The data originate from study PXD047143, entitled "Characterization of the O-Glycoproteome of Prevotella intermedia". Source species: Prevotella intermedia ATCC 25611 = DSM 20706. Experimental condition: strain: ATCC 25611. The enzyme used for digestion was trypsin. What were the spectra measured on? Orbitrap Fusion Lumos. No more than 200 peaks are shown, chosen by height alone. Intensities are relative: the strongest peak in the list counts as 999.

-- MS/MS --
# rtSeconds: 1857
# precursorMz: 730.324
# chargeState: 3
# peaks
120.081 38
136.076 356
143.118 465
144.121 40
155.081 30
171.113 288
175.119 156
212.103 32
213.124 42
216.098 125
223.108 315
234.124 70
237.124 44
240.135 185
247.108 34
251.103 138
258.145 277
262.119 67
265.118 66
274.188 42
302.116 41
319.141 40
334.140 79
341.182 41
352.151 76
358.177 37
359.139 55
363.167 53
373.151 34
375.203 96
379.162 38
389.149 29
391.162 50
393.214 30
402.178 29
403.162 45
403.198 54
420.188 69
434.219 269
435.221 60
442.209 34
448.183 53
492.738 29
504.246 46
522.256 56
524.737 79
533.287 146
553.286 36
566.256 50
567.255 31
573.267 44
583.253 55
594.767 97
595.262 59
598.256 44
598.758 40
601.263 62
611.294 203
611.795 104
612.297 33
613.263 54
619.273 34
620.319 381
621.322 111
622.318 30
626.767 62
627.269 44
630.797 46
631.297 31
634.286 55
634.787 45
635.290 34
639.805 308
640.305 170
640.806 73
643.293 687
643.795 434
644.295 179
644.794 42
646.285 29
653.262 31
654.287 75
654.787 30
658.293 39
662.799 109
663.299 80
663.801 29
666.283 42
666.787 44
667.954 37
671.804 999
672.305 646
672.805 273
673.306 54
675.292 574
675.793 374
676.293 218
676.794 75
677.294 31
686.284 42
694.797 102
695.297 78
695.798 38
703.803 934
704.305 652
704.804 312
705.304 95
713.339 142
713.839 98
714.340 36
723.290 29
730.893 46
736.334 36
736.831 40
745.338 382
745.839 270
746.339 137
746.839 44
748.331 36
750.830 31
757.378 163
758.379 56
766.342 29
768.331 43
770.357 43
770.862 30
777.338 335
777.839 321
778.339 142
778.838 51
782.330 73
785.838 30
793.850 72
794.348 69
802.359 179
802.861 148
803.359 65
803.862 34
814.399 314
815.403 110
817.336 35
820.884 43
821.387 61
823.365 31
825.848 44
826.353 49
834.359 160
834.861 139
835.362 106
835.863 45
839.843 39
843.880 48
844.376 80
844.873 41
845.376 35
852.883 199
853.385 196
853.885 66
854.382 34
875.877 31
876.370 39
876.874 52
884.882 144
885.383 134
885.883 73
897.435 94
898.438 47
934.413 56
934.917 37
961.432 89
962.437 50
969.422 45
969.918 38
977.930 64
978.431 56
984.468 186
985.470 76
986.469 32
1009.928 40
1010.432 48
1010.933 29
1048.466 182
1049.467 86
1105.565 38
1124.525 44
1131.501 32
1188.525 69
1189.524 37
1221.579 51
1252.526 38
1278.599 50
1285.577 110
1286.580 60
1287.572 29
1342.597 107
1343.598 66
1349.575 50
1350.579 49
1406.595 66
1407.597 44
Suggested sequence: GLSYTNFGPGM(ox)SM(ox)GHSVC(cam)VR
Estimated confidence: secure, 99%
Runners-up: none in contention
Molecular formula: C91H141N27O30S3 | Monoisotopic mass: 2187.9500 Da | Backbone bonds with an ion: 18 of 19 | Measured neutral mass: 2187.950 Da | Order not shown by the fragments: G1-L2
Fragment matches: 671.804 is y13-CH4SO++, 703.803 is y13++, 643.293 is y12-CH4SO++, 704.305 is y13++ 13C, 672.305 is y13-CH4SO++ 13C, 675.292 is y12++, 143.118 is a2, 643.795 is y12-CH4SO++ 13C, 745.338 is y14-CH4SO++, 620.319 is y5, 675.793 is y12++ 13C, 136.076 is imm(Y), 777.338 is y14++, 777.839 is y14++ 13C, 223.108 is int(SY-CO), 814.399 is y7, 704.804 is y13++ 13C2, 171.113 is b2, 258.145 is b3, 672.805 is y13-CH4SO++ 13C2, 745.839 is y14-CH4SO++ 13C, 434.219 is y3, 676.293 is y12++ 13C2, 852.883 is y16-CH4SO++, 853.385 is y16-CH4SO++ 13C, 984.468 is y9-CH4SO, 240.135 is b3-H2O, 1048.466 is y9, 644.295 is y12-CH4SO++ 13C2, 802.359 is y15-CH4SO++, 757.378 is y6, 834.359 is y15++, 175.119 is y1, 802.861 is y15-CH4SO++ 13C, 533.287 is y4, 884.882 is y16++, 778.339 is y14++ 13C2, 834.861 is y15++ 13C, 251.103 is int(SY), 746.339 is y14-CH4SO++ 13C2, 885.383 is y16++ 13C, 216.098 is int(TN), 621.322 is y5 13C, 815.403 is y7 13C, 1285.577 is y12-CH4SO, 1342.597 is y13-CH4SO, 835.362 is y15++ 13C2, 694.797 is y13-H2O++, 594.767 is y11-CH4SO++, 705.304 is y13++ 13C3, 897.435 is y8-CH4SO, 961.432 is y8, 1049.467 is y9 13C, 524.737 is y9++, 334.140 is int(SYT-H2O), 695.297 is y13-H2O++ 13C, 985.470 is y9-CH4SO 13C, 352.151 is int(SYT), 676.794 is y12++ 13C3, 885.883 is y16++ 13C2, 234.124 is int(NF-CO), 420.188 is int(TNFG), 1188.525 is y11-CH4SO, 262.119 is int(NF), 853.885 is y16-CH4SO++ 13C2, 1406.595 is y13, 265.118 is int(YT), 1343.598 is y13-CH4SO 13C, 803.359 is y15-CH4SO++ 13C2, 977.930 is y18-CH4SO++, 626.767 is y11++, 435.221 is y3 13C, 1286.580 is y12-CH4SO 13C, 522.256 is b5, 978.431 is y18-CH4SO++ 13C, 758.379 is y6 13C, 359.139 is int(GPGM(ox)), 673.306 is y13-CH4SO++ 13C3, 403.198 is b4-H2O, 363.167 is int(TNF), 876.874 is y16-NH3++ 13C, 778.838 is y14++ 13C3, 1349.575 is y12, 566.256 is y10-CH4SO++, 962.437 is y8 13C, 1350.579 is y12 13C, 826.353 is y15-NH3++ 13C, 1010.432 is y18++ 13C, 898.438 is y8-CH4SO 13C, 504.246 is b5-H2O, 835.863 is y15++ 13C3, 825.848 is y15-NH3++, 746.839 is y14-CH4SO++ 13C3, 627.269 is y11++ 13C, 666.787 is y12-H2O++ 13C, 237.124 is int(YT-CO), 598.256 is y10++, 1407.597 is y13 13C, 768.331 is y14-H2O++, 666.283 is y12-H2O++, 274.188 is y2, 644.794 is y12-CH4SO++ 13C3, 302.116 is int(PGM(ox)), 598.758 is y10++ 13C, 144.121 is a2 13C, 1009.928 is y18++, 319.141 is int(NFG), 876.370 is y16-NH3++, 379.162 is int(YTN), 1252.526 is y11, 120.081 is imm(F), 695.798 is y13-H2O++ 13C2, 1189.524 is y11-CH4SO 13C, 619.273 is b6-NH3, 247.108 is int(YT-H2O), 854.382 is y16-CH4SO++ 13C3, 803.862 is y15-CH4SO++ 13C3, 212.103 is int(GPG), 1131.501 is y10-CH4SO, 986.469 is y9-CH4SO 13C2, 823.365 is b8-NH3, 875.877 is y16-H2O++, 155.081 is int(GP), 1010.933 is y18++ 13C2, 492.738 is y9-CH4SO++, 766.342 is b7-NH3, 389.149 is int(PGM(ox)S)